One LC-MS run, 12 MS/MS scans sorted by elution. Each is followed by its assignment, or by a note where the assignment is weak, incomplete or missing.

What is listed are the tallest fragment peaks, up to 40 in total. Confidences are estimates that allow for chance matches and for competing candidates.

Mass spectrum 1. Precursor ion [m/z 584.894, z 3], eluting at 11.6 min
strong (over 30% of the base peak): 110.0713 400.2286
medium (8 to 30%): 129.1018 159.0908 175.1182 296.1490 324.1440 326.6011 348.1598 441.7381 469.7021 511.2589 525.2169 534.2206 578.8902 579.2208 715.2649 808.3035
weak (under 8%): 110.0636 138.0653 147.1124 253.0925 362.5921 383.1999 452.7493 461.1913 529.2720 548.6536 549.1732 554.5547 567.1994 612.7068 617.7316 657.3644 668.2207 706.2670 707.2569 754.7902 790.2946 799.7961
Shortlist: {"HWSC(cam)DENEKEPGAR, carrying a calcium ion in place of two protons (+37.947 Da) at an undetermined site": "good"}
Observed mass: 1751.660 Da
Matched peaks: 110.0713 imm. H | 159.0908 imm. W | 175.1182 y1 | 296.1490 a2 | 324.1440 b2 | 383.1999 y4-NH3 | 400.2286 y4 | 461.1913 y8-NH3++ | 469.7021 y8++ | 511.2589 y5-H2O | 525.2169 y9-H2O++ | 529.2720 y5 | 534.2206 y9++ | 548.6536 b8++ | 549.1732 internal-WSC(cam)D | 578.8902 p-H2O+++ | 579.2208 p-NH3+++ | 612.7068 b9++ | 657.3644 y6 | 668.2207 b5-H2O | 706.2670 y12-H2O++ | 715.2649 y12++ | 799.7961 y13-NH3++ | 808.3035 y13++

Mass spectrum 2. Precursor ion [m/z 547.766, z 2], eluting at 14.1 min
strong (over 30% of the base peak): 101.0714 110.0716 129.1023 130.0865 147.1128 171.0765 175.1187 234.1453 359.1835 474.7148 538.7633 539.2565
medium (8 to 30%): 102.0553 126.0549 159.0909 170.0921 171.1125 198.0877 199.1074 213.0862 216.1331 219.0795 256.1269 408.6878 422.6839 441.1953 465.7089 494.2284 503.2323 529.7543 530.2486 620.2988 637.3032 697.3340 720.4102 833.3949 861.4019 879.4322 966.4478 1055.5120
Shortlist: {"SRDGGKEMSK": "speculative", "QSEIMLHSK and a sodium ion in place of a proton (+21.982 Da), position not fixed by the fragments": "speculative"}
More than one peptide fits the precursor and some of the fragments.
Observed mass: 1093.517 Da
Matched peaks (first sequence): 102.0553 imm. E | 129.1023 y1-H2O | 130.0865 y1-NH3 | 147.1128 y1 | 216.1331 y2-H2O | 234.1453 y2 | 422.6839 b8-NH3++ | 465.7089 b9-H2O++ | 474.7148 b9++ | 494.2284 y4 | 538.7633 p-H2O++ | 539.2565 p-NH3++

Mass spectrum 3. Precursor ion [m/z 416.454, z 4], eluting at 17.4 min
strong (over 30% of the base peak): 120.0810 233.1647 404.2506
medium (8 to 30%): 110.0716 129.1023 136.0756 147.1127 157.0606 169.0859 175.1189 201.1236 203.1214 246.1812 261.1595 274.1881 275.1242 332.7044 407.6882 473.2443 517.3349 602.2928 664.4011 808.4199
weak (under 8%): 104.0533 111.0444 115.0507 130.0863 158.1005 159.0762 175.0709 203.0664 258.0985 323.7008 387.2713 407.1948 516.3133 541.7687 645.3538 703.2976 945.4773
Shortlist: {"SDIQHHHYEELVR": "firm"}
Modified residues: none | Observed mass: 1661.787 Da | Order not shown by the fragments: S1-D2, I3-H5
Matched peaks: 110.0716 imm. H | 136.0756 imm. Y | 175.0709 a2 | 175.1189 y1 | 203.0664 b2 | 274.1881 y2 | 387.2713 y3 | 473.2443 y7++ | 516.3133 y4 | 541.7687 y8++ | 645.3538 y5 | 808.4199 y6 | 945.4773 y7

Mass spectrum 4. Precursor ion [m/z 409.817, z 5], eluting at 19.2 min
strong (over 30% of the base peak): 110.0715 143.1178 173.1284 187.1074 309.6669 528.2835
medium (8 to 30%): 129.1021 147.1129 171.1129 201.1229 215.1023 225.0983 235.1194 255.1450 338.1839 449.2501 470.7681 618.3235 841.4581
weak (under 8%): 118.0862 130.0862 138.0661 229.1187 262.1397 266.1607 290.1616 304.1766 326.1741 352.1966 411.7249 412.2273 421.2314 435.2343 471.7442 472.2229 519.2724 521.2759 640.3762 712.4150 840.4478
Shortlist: {"HSLPPHPTHVLGEGHPPHV": "good"}
Modified residues: none | Observed mass: 2044.049 Da | Order not shown by the fragments: H1-S2, P5-H9, L11-H15
Matched peaks: 110.0715 imm. H | 118.0862 y1 | 225.0983 b2 | 255.1450 y2 | 326.1741 b6-H2O++ | 338.1839 b3 | 352.1966 y3 | 435.2343 b4 | 449.2501 y4 | 471.7442 y9++ | 521.2759 y10++

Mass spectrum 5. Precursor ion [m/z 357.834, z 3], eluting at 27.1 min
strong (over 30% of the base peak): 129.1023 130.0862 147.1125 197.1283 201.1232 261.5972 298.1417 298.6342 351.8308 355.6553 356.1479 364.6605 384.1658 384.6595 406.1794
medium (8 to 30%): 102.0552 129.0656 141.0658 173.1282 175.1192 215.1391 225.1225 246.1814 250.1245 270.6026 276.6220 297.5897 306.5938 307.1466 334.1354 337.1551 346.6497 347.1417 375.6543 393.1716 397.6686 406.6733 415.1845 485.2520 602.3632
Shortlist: {"ELTDDLTVK, carrying a calcium ion in place of two protons (+37.947 Da) at an undetermined site": "good"}
Observed mass: 1070.480 Da
Matched peaks: 102.0552 a1 | 129.1023 y1-H2O | 130.0862 y1-NH3 | 147.1125 y1 | 173.1282 internal-TV-CO | 201.1232 internal-TV | 215.1391 a2 | 225.1225 b2-H2O | 246.1814 y2 | 298.1417 y5-H2O++ | 298.6342 y5-NH3++ | 307.1466 y5++ | 351.8308 p-H2O+++ | 355.6553 y6-H2O++ | 356.1479 y6-NH3++ | 364.6605 y6++ | 406.1794 y7-H2O++ | 406.6733 y7-NH3++ | 415.1845 y7++

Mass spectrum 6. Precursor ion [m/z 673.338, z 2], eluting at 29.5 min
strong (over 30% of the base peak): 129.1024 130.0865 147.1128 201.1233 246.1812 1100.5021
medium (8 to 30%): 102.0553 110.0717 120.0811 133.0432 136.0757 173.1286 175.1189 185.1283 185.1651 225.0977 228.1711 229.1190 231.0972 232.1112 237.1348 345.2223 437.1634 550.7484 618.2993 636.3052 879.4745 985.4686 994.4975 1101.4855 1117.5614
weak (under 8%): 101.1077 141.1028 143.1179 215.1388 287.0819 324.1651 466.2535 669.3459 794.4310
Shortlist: {"DIADHAILNDVK and a sodium ion in place of a proton (+21.982 Da), position not fixed by the fragments": "tentative"}
Observed mass: 1344.661 Da
Matched peaks: 101.1077 imm. K | 110.0717 imm. H | 129.1024 y1-H2O | 130.0865 y1-NH3 | 147.1128 y1 | 185.1283 internal-IA | 201.1233 a2 | 228.1711 y2-H2O | 229.1190 b2 | 246.1812 y2 | 466.2535 y8++ | 550.7484 b10++ | 794.4310 y7 | 1100.5021 b10 | 1117.5614 y10

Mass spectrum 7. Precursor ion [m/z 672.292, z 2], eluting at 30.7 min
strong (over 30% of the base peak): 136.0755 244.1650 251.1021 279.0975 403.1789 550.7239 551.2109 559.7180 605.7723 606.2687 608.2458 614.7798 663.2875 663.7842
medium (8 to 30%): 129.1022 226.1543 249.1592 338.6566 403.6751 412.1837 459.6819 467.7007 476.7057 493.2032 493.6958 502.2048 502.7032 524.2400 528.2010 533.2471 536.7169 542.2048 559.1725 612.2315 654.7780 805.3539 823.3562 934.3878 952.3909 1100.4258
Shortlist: {"DYIEELQGNPK + a calcium ion in place of two protons (+37.947 Da) (site open)": "good"}
Observed mass: 1342.569 Da
Matched peaks: 129.1022 y1-H2O | 136.0755 imm. Y | 226.1543 y2-H2O | 244.1650 y2 | 251.1021 a2 | 279.0975 b2 | 467.7007 y8-H2O++ | 476.7057 y8++ | 524.2400 y9-H2O++ | 533.2471 y9++ | 559.1725 b4 | 605.7723 y10-H2O++ | 606.2687 y10-NH3++ | 614.7798 y10++ | 663.2875 p-H2O++ | 663.7842 p-NH3++ | 934.3878 y8-H2O | 1100.4258 b9

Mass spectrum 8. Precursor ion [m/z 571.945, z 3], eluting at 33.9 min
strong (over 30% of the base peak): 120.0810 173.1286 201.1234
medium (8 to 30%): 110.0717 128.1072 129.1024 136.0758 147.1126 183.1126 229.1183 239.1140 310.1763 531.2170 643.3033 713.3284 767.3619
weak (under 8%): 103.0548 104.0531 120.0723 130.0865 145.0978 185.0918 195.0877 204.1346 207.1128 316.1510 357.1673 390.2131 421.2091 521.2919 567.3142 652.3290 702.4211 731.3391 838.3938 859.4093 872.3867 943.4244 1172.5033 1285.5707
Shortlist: {"SIDLLD(-h2o)DTEYKEYK": "tentative", "SIDLLDD(-h2o)TEYKEYK": "speculative", "SIDLLDDT(-h2o)EYKEYK": "speculative"}
Positional isomers that this scan does not fully resolve.
Observed mass: 1712.813 Da
Matched peaks (first sequence): 129.1024 y1-H2O | 130.0865 y1-NH3 | 136.0758 imm. Y | 147.1126 y1 | 173.1286 a2 | 183.1126 b2-H2O | 201.1234 b2 | 229.1183 internal-ID | 310.1763 y2 | 316.1510 b3 | 421.2091 y3-H2O | 567.3142 y4 | 643.3033 y10++ | 859.4093 y6 | 1172.5033 y9

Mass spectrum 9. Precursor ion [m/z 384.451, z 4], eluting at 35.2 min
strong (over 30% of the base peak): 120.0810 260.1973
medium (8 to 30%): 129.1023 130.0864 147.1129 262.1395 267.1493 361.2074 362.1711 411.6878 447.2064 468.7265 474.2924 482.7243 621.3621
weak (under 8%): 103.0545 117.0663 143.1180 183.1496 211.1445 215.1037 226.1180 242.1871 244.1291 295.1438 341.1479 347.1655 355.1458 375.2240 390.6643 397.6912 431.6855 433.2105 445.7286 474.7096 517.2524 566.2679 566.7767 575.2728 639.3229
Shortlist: {"IGSGLVQEAAPLVDK with a calcium ion in place of two protons (+37.947 Da) (unlocalised)": "tentative"}
Observed mass: 1533.775 Da
Matched peaks: 129.1023 y1-H2O | 130.0864 y1-NH3 | 143.1180 a2 | 147.1129 y1 | 244.1291 y2-H2O | 262.1395 y2 | 361.2074 y3 | 474.2924 y4 | 639.3229 y12++

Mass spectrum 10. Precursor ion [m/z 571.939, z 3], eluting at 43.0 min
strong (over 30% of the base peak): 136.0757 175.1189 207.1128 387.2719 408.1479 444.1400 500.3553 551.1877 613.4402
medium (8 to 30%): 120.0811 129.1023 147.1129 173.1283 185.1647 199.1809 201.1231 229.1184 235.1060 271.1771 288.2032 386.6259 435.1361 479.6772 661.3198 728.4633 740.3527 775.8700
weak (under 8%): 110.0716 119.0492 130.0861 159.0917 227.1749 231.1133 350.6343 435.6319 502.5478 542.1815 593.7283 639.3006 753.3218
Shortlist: {"YASAPEDDVDILVIR with a calcium ion in place of two protons (+37.947 Da); the site is not settled": "good"}
Observed mass: 1712.795 Da
Matched peaks: 136.0757 imm. Y | 175.1189 y1 | 199.1809 internal-IL-CO | 201.1231 internal-DI-CO | 207.1128 a2 | 227.1749 internal-IL | 229.1184 internal-DI | 235.1060 b2 | 271.1771 y2-NH3 | 288.2032 y2 | 387.2719 y3 | 500.3553 y4 | 613.4402 y5 | 661.3198 y11++ | 728.4633 y6 | 740.3527 y13++ | 775.8700 y14++

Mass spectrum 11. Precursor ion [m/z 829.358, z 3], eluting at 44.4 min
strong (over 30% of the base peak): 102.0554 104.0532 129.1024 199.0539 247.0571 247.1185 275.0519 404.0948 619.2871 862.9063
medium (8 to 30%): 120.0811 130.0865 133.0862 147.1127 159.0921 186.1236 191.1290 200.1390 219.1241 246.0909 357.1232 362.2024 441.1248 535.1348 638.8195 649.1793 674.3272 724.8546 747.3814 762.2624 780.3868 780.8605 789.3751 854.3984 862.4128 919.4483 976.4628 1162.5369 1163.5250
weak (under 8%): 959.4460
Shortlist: {"C(pyrocam)MEMNLFETGKWNDKPC(cam)SQK": "fair"}
Observed mass: 2485.052 Da
Matched peaks: 102.0554 imm. E | 104.0532 imm. M | 120.0811 imm. F | 129.1024 y1-H2O | 130.0865 y1-NH3 | 147.1127 y1 | 159.0921 imm. W | 186.1236 internal-GK | 246.0909 internal-MN | 247.0571 a2 | 275.0519 b2 | 362.2024 y3 | 404.0948 b3 | 535.1348 b4 | 619.2871 y5 | 649.1793 b5 | 674.3272 y11++ | 724.8546 y12++ | 747.3814 y6 | 762.2624 b6 | 780.8605 y13-NH3++ | 789.3751 y13++ | 854.3984 y14-NH3++ | 862.4128 y7 | 862.9063 y14++ | 919.4483 y15++ | 1162.5369 y9 | 1163.5250 y19-NH3++

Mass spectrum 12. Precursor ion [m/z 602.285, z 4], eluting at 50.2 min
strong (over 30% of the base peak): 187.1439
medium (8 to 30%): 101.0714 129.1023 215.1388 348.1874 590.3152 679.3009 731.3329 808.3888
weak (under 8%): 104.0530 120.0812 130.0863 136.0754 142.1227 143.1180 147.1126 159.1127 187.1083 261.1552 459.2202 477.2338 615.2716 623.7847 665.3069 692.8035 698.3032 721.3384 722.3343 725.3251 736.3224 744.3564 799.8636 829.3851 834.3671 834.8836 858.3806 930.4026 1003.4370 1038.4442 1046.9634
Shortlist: {"TIVSQEEQIYQLQSMLESNK, carrying a calcium ion in place of two protons (+37.947 Da) at an undetermined site": "tentative"}
Observed mass: 2405.111 Da
Matched peaks: 101.0714 imm. Q | 104.0530 imm. M | 129.1023 y1-H2O | 130.0863 y1-NH3 | 136.0754 imm. Y | 147.1126 y1 | 159.1127 internal-VS-CO | 187.1083 internal-VS | 187.1439 a2 | 215.1388 b2 | 261.1552 y2 | 348.1874 y3 | 459.2202 y4-H2O | 477.2338 y4 | 590.3152 y5 | 808.3888 y7 | 930.4026 y15-H2O++ | 1003.4370 y16++ | 1038.4442 y17-NH3++ | 1046.9634 y17++

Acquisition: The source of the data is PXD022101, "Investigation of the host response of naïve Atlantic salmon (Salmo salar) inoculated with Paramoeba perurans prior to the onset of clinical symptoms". The sample analysed here came from Salmo salar. Sample details: material: blood serum. Proteolytic enzyme: trypsin. MS/MS on Q Exactive, fragmentation by HCD.